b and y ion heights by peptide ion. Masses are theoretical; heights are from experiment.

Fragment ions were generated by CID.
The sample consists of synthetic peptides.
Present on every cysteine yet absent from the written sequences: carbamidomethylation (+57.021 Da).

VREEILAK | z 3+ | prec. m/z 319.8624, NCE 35
m/z 147.113 (80) (y(1))
m/z 166.121 (170) (y(3)++)
m/z 218.150 (290) (y(2))
m/z 222.663 (80) (y(4)++)
m/z 256.177 (50) (b(2))
m/z 257.635 (180) (b(4)++)
m/z 314.177 (220) (b(5)++)
m/z 331.234 (1000) (y(3))
m/z 351.705 (20) (y(6)++)
m/z 370.719 (160) (b(6)++)
m/z 385.219 (30) (b(3))
m/z 429.756 (170) (y(7)++)
m/z 444.318 (200) (y(4))
m/z 514.262 (520) (b(4))
m/z 627.346 (130) (b(5))

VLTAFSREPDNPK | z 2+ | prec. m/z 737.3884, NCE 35
m/z 213.160 (20) (b(2))
m/z 244.166 (170) (y(2))
m/z 314.207 (30) (b(3))
m/z 358.208 (360) (y(3))
m/z 385.245 (10) (b(4))
m/z 471.736 (10) (y(8)++)
m/z 473.235 (20) (y(4))
m/z 501.274 (10) (b(9)++)
m/z 532.313 (20) (b(5))
m/z 545.270 (40) (y(9)++)
m/z 558.788 (20) (b(10)++)
m/z 570.288 (410) (y(5))
m/z 580.788 (90) (y(10)++)
m/z 615.809 (20) (b(11)++)
m/z 631.312 (540) (y(11)++)
m/z 664.336 (30) (b(12)++)
m/z 687.854 (160) (y(12)++)
m/z 699.331 (100) (y(6))
m/z 775.446 (120) (b(7))
m/z 855.432 (50) (y(7))
m/z 904.489 (650) (b(8))
m/z 942.464 (160) (y(8))
m/z 1001.541 (30) (b(9))
m/z 1089.532 (160) (y(9))
m/z 1116.568 (1000) (b(10))
m/z 1160.569 (80) (y(10))
m/z 1230.611 (700) (b(11))
m/z 1261.617 (130) (y(11))

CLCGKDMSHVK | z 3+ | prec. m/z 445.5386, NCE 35
m/z 147.113 (50) (y(1))
m/z 235.640 (20) (y(4)++)
m/z 246.181 (520) (y(2))
m/z 274.122 (140) (b(2))
m/z 301.160 (200) (y(5)++)
m/z 310.138 (50) (b(5)++)
m/z 358.673 (150) (y(6)++)
m/z 367.652 (100) (b(6)++)
m/z 383.240 (70) (y(3))
m/z 422.721 (30) (y(7)++)
m/z 433.172 (590) (b(7)++)
m/z 434.153 (380) (b(3))
m/z 451.232 (130) (y(8)++)
m/z 470.272 (260) (y(4))
m/z 476.688 (10) (b(8)++)
m/z 491.174 (130) (b(4))
m/z 531.247 (1000) (y(9)++)
m/z 545.217 (200) (b(9)++)
m/z 587.789 (230) (y(10)++)
m/z 594.752 (270) (b(10)++)
m/z 601.313 (150) (y(5))
m/z 619.269 (40) (b(5))
m/z 716.340 (160) (y(6))
m/z 734.296 (70) (b(6))

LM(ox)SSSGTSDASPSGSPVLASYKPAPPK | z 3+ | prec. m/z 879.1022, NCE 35
m/z 261.127 (30) (b(2))
m/z 341.218 (50) (y(3))
m/z 348.159 (20) (b(3))
m/z 435.191 (20) (b(4))
m/z 444.253 (10) (y(8)++)
m/z 509.308 (30) (y(5))
m/z 522.223 (20) (b(5))
m/z 536.313 (30) (y(10)++)
m/z 634.374 (50) (y(12)++)
m/z 637.403 (30) (y(6))
m/z 680.292 (20) (b(7))
m/z 706.401 (20) (y(14)++)
m/z 749.917 (30) (y(15)++)
m/z 798.443 (650) (y(16)++)
m/z 800.466 (50) (y(7))
m/z 841.959 (430) (y(17)++)
m/z 887.499 (60) (y(8))
m/z 934.991 (310) (y(19)++)
m/z 953.388 (30) (b(10))
m/z 958.536 (80) (y(9))
m/z 978.507 (470) (y(20)++)
m/z 1029.031 (160) (y(21)++)
m/z 1040.420 (70) (b(11))
m/z 1057.542 (380) (y(22)++)
m/z 1071.620 (40) (y(10))
m/z 1101.058 (390) (y(23)++)
m/z 1144.574 (220) (y(24)++)
m/z 1148.044 (30) (b(24)++)
m/z 1170.688 (30) (y(11))
m/z 1188.090 (1000) (y(25)++)
m/z 1267.741 (80) (y(12))
m/z 1368.558 (20) (b(15))
m/z 1595.879 (10) (y(16))

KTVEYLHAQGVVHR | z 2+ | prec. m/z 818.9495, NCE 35
m/z 312.178 (60) (y(2))
m/z 329.218 (10) (b(3))
m/z 383.720 (30) (y(7)++)
m/z 411.246 (130) (y(3))
m/z 436.237 (10) (b(7)++)
m/z 452.249 (30) (y(8)++)
m/z 458.261 (40) (b(4))
m/z 508.791 (20) (y(9)++)
m/z 510.315 (50) (y(4))
m/z 535.785 (20) (b(9)++)
m/z 564.296 (10) (b(10)++)
m/z 567.336 (260) (y(5))
m/z 590.323 (70) (y(10)++)
m/z 621.324 (80) (b(5))
m/z 654.844 (70) (y(11)++)
m/z 663.364 (50) (b(12)++)
m/z 695.395 (310) (y(6))
m/z 704.378 (290) (y(12)++)
m/z 731.894 (70) (b(13)++)
m/z 734.408 (230) (b(6))
m/z 754.902 (360) (y(13)++)
m/z 766.432 (610) (y(7))
m/z 871.467 (280) (b(7))
m/z 903.491 (1000) (y(8))
m/z 942.504 (220) (b(8))
m/z 1016.575 (420) (y(9))
m/z 1070.563 (140) (b(9))
m/z 1127.584 (30) (b(10))
m/z 1179.638 (340) (y(10))
m/z 1226.653 (170) (b(11))
m/z 1308.681 (120) (y(11))
m/z 1325.721 (120) (b(12))
m/z 1407.749 (60) (y(12))
m/z 1462.780 (160) (b(13))

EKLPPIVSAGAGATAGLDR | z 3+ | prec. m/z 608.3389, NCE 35
m/z 258.145 (20) (b(2))
m/z 290.146 (60) (y(2))
m/z 316.672 (10) (y(6)++)
m/z 371.229 (60) (b(3))
m/z 380.701 (10) (y(8)++)
m/z 403.230 (80) (y(3))
m/z 416.220 (20) (y(9)++)
m/z 432.763 (20) (b(8)++)
m/z 444.730 (30) (y(10)++)
m/z 460.251 (560) (y(4))
m/z 468.282 (50) (b(4))
m/z 480.249 (50) (y(11)++)
m/z 496.792 (70) (b(10)++)
m/z 523.765 (120) (y(12)++)
m/z 531.289 (270) (y(5))
m/z 532.311 (360) (b(11)++)
m/z 560.822 (220) (b(12)++)
m/z 565.334 (60) (b(5))
m/z 573.299 (60) (y(13)++)
m/z 596.340 (1000) (b(13)++)
m/z 629.841 (20) (y(14)++)
m/z 632.336 (260) (y(6))
m/z 646.864 (310) (b(14)++)
m/z 678.419 (40) (b(6))
m/z 682.383 (640) (b(15)++)
m/z 703.373 (120) (y(7))
m/z 710.893 (150) (b(16)++)
m/z 726.894 (70) (y(16)++)
m/z 760.395 (360) (y(8))
m/z 767.435 (180) (b(17)++)
m/z 777.487 (60) (b(7))
m/z 783.436 (30) (y(17)++)
m/z 824.949 (60) (b(18)++)
m/z 831.432 (60) (y(9))
m/z 847.483 (50) (y(18)++)
m/z 864.519 (20) (b(8))
m/z 888.453 (140) (y(10))
m/z 935.556 (40) (b(9))
m/z 992.578 (10) (b(10))
m/z 1046.522 (10) (y(12))

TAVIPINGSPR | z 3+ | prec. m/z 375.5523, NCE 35
m/z 173.092 (766) (b(2))
m/z 175.119 (662) (y(1))
m/z 208.616 (26) (y(4)++)
m/z 265.638 (221) (y(5)++)
m/z 272.172 (325) (y(2))
m/z 322.180 (26) (y(6)++)
m/z 359.204 (156) (y(3))
m/z 385.245 (312) (b(4))
m/z 416.225 (260) (y(4))
m/z 476.782 (740) (y(9)++)
m/z 482.297 (1000) (b(5))
m/z 512.301 (961) (y(10)++)
m/z 530.268 (727) (y(5))
m/z 595.381 (338) (b(6))
m/z 740.405 (78) (y(7))

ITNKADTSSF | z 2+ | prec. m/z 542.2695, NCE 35
m/z 166.086 (227) (y(1))
m/z 215.139 (288) (b(2))
m/z 253.118 (485) (y(2))
m/z 322.174 (45) (b(6)++)
m/z 329.182 (30) (b(3))
m/z 340.150 (167) (y(3))
m/z 372.698 (30) (b(7)++)
m/z 416.214 (30) (b(8)++)
m/z 441.198 (424) (y(4))
m/z 457.277 (212) (b(4))
m/z 459.730 (288) (b(9)++)
m/z 485.727 (91) (y(9)++)
m/z 528.314 (136) (b(5))
m/z 556.225 (76) (y(5))
m/z 627.262 (212) (y(6))
m/z 643.341 (409) (b(6))
m/z 744.389 (394) (b(7))
m/z 755.357 (106) (y(7))
m/z 831.421 (591) (b(8))
m/z 869.400 (1000) (y(8))
m/z 918.453 (712) (b(9))
m/z 970.448 (227) (y(9))

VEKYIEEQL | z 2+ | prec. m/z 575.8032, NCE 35
m/z 229.118 (315) (b(2))
m/z 260.160 (236) (y(2))
m/z 260.642 (11) (b(4)++)
m/z 357.213 (236) (b(3))
m/z 389.203 (225) (y(3))
m/z 446.227 (146) (b(7)++)
m/z 461.748 (45) (y(7)++)
m/z 510.256 (1000) (b(8)++)
m/z 518.246 (506) (y(4))
m/z 520.277 (67) (b(4))
m/z 526.269 (169) (y(8)++)
m/z 631.330 (112) (y(5))
m/z 633.361 (730) (b(5))
m/z 762.403 (449) (b(6))
m/z 794.393 (360) (y(6))
m/z 891.446 (506) (b(7))
m/z 922.488 (461) (y(7))
m/z 1019.504 (292) (b(8))
m/z 1051.531 (22) (y(8))